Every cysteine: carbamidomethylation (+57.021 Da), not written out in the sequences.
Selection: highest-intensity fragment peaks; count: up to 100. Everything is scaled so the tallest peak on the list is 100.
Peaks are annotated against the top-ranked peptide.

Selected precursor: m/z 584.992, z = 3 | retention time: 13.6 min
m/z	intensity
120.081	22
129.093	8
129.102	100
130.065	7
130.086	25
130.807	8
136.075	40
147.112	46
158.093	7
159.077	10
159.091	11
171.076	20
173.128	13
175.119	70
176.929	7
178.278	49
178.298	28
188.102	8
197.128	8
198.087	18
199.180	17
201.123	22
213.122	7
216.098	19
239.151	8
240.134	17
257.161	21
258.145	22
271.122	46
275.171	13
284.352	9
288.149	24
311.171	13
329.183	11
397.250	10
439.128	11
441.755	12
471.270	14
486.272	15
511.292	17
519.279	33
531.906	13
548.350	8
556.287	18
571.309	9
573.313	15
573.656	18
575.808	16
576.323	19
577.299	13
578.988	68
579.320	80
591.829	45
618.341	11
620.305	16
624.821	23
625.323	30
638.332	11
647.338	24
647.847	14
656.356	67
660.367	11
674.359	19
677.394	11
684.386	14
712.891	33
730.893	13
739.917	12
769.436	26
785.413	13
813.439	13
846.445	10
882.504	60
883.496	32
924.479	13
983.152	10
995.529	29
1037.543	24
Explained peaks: [(147.112, "y1"), (275.171, "y2"), (591.829, "y10^2"), (656.356, "y11^2"), (712.891, "y12^2"), (769.436, "y13^2"), (216.098, "b2"), (329.183, "b3"), (571.309, "b5"), (129.102, "y1-H2O"), (130.086, "y1-NH3"), (257.161, "y2-H2O"), (258.145, "y2-NH3"), (647.338, "y11-H2O^2"), (647.847, "y11-NH3^2"), (198.087, "b2-H2O"), (311.171, "b3-H2O"), (624.821, "b11-H2O^2"), (674.359, "b12-H2O^2"), (730.893, "b13-H2O^2"), (188.102, "a2"), (578.988, "parent-H2O^3"), (579.320, "parent-NH3^3"), (625.323, "b11-H2O^2 13C")]
First choice: QSLIESSHRVEVLQK, probable, 90%
Modified residues: none; Chemical formula: C75H129N23O25; Cleavages seen: 6 of 14; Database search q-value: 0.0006; Organism: Mus musculus; Measured neutral mass: 1751.954 Da; Order taken from the database: Q1-S2, S6-L13

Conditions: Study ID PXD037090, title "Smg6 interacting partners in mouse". organism=Mus musculus. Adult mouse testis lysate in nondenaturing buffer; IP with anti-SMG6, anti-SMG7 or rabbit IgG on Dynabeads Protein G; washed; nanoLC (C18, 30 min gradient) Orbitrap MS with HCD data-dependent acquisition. Sample details: material: chromatoid body from testis; genotype: control (Smg6 floxed, Ngn3-Cre negative); extract: DDX4 immunoprecipitation (chromatoid body isolation). Protease: trypsin. The spectra come from LTQ Orbitrap Elite, and fragmentation was by HCD.